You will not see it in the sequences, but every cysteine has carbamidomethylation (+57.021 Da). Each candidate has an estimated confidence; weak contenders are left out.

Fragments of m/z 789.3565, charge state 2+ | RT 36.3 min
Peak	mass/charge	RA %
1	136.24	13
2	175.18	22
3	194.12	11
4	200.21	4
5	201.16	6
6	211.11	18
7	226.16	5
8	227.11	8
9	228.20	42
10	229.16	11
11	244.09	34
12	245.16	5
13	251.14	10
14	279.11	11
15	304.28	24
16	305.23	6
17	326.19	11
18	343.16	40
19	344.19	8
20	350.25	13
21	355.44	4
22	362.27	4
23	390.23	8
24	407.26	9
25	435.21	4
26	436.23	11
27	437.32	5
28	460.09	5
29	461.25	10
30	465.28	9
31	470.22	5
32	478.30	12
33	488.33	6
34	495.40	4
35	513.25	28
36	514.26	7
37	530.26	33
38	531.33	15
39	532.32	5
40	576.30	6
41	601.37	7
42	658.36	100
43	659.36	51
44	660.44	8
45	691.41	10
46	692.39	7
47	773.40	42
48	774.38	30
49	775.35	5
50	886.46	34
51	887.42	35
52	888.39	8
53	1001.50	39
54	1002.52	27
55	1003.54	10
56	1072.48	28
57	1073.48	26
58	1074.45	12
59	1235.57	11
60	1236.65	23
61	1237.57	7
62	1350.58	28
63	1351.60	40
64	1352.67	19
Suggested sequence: VQDYADIDGAPEER (99%)
PTMs: none | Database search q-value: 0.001 | Residues the ladder does not order: V1-Q2, P11-E12
Matched peaks: 175.18 (y_1); 304.28 (y_2); 530.26 (y_4); 601.37 (y_5); 658.36 (y_6); 773.40 (y_7); 886.46 (y_8); 1001.50 (y_9); 1072.48 (y_10); 1235.57 (y_11); 1350.58 (y_12); 228.20 (b_2); 343.16 (b_3); 513.25 (y_4-17); 211.11 (b_2-17); 326.19 (b_3-17); 488.33 (b_4-18); 200.21 (a_2); 478.30 (a_4); 136.24 (Y immonium); 514.26 (y_4-17 iso1); 531.33 (y_4 iso1); 659.36 (y_6 iso1); 1002.52 (y_9 iso1)

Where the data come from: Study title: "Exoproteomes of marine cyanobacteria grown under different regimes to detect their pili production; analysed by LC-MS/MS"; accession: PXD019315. The sample analysed here came from Synechococcus sp. Conditions of this sample: strain: WH7803; genotype: wild type; medium: ASW medium. The enzyme used for digestion was trypsin. Tandem mass spectra were obtained on Orbitrap Fusion by means of HCD fragmentation. Fragments were measured at unit resolution, so match them within 0.5 m/z.